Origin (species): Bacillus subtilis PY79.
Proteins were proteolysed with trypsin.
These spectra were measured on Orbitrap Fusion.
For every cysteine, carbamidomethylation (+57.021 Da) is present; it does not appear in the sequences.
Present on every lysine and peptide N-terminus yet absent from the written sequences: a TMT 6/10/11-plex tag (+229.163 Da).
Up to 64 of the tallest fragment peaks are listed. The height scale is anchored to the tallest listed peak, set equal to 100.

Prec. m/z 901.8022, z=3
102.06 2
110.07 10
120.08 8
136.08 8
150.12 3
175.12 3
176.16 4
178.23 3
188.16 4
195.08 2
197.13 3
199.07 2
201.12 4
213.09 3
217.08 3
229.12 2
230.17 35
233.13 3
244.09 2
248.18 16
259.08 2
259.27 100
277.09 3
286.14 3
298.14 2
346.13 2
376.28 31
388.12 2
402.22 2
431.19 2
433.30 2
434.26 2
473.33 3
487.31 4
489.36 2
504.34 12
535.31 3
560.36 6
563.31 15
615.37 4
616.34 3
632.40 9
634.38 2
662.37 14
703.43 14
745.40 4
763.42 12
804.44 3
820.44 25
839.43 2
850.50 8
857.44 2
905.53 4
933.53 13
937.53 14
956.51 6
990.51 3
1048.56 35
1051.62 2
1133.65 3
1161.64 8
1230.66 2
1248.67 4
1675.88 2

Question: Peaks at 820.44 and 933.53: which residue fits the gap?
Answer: A gap of 113.09 fits leucine or isoleucine (L/I), residue mass 113.08.

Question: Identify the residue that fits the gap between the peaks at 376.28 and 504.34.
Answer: The interval measures 128.06 and matches glutamine (Q), residue mass 128.06.

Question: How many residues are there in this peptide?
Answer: 20 residues in total.

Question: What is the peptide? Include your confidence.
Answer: GFEVTGIDLSEEM(+15.99)LSFAQQK, 99%

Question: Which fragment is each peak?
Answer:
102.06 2 imm. E
110.07 10 ?
120.08 8 imm. F
136.08 8 ?
150.12 3 ?
175.12 3 ?
176.16 4 ?
178.23 3 ?
188.16 4 ?
195.08 2 ?
197.13 3 ?
199.07 2 int(SE-18)
201.12 4 int(VT)
213.09 3 ?
217.08 3 int(SE)
229.12 2 int(EV)
230.17 35 cleaved tag
233.13 3 ?
244.09 2 ?
248.18 16 ?
259.08 2 int(EM(+15.99)-18)
259.27 100 ?
277.09 3 int(EM(+15.99))
286.14 3 int(GID)
298.14 2 ?
346.13 2 int(SEE)
376.28 31 y1
388.12 2 ?
402.22 2 ?
431.19 2 ?
433.30 2 ?
434.26 2 b2
473.33 3 ?
487.31 4 y2-17
489.36 2 ?
504.34 12 y2
535.31 3 a3
560.36 6 ?
563.31 15 b3
615.37 4 y3-17
616.34 3 ?
632.40 9 y3
634.38 2 ?
662.37 14 b4
703.43 14 y4
745.40 4 ?
763.42 12 b5
804.44 3 ?
820.44 25 b6
839.43 2 ?
850.50 8 y5
857.44 2 ?
905.53 4 a7
933.53 13 b7
937.53 14 y6
956.51 6 ?
990.51 3 ?
1048.56 35 b8
1051.62 2 ?
1133.65 3 a9
1161.64 8 b9
1230.66 2 b10-18
1248.67 4 b10
1675.88 2 ?

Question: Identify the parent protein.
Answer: Putative methyltransferase YqeM (yqeM, P54458), residues 54 to 73.

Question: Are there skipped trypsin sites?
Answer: Zero missed sites.